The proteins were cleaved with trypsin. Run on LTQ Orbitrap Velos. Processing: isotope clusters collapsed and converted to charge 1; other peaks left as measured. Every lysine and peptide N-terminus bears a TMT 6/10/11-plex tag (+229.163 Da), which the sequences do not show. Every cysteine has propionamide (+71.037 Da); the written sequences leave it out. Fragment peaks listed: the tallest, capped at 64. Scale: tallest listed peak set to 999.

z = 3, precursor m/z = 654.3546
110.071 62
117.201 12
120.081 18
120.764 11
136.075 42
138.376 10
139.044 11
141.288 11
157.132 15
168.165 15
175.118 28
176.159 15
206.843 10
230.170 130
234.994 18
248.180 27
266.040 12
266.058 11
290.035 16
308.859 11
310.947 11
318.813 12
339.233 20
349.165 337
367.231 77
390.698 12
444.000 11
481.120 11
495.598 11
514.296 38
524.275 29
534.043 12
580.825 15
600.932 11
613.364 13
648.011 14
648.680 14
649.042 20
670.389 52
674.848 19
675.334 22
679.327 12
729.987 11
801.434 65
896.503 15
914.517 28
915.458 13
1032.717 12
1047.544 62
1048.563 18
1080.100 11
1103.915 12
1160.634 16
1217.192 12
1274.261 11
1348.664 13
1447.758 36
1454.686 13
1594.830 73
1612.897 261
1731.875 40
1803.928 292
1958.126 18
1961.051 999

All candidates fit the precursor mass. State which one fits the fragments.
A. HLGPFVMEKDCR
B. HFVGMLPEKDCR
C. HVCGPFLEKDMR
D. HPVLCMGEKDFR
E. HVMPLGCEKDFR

The peptide is HFVGMLPEKDCR (B). How many b and y ions match? 5 for A, 16 for B, 3 for C, 3 for D and 3 for E.

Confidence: confident, 99%
Interpreted peaks: y1 = 175.118, y2 = 349.165, y6 = 1047.544, y6^2 = 524.275, y7 = 1160.634, y7^2 = 580.825, y9^2 = 674.848, y10 = 1447.758, y11 = 1594.830, b1 = 367.231, b2 = 514.296, b3 = 613.364, b4 = 670.389, b5 = 801.434, b6 = 914.517, b10 = 1612.897, b6-H2O = 896.503, a1 = 339.233, precursor-NH3^3 = 648.680, precursor = 1961.051, Imm-H = 110.071, Imm-F = 120.081, whole tag = 230.170